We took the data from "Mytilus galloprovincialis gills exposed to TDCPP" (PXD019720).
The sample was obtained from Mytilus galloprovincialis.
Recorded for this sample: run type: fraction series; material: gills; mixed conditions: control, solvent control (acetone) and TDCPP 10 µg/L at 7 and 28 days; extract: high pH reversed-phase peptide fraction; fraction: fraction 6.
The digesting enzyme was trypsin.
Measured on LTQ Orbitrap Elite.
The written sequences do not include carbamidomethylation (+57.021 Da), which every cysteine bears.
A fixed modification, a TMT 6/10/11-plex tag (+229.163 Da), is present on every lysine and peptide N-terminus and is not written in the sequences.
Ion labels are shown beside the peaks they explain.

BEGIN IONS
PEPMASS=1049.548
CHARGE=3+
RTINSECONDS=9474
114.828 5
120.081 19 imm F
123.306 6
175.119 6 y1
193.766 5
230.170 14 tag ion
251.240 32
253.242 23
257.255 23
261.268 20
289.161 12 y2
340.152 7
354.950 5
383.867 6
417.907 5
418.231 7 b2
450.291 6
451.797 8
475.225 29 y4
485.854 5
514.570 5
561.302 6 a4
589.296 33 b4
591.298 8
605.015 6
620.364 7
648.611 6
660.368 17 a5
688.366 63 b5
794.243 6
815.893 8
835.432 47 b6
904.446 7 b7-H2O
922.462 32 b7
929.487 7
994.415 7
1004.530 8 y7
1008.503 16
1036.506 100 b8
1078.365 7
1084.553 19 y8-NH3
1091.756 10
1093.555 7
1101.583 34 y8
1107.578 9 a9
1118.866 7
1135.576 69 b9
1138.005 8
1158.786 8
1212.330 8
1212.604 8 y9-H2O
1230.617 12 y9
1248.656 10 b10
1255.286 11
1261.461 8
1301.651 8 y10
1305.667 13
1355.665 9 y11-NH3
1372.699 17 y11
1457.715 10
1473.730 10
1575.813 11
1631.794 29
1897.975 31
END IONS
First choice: GMGNVFSNVIGPIGTTAAEPGKDGENR - confident, 99%
Explained intensity: 59% | Protein match: Peroxin-19 (MGAL_10B046529, A0A8B6H8H9) | Neutral mass: 3145.622 Da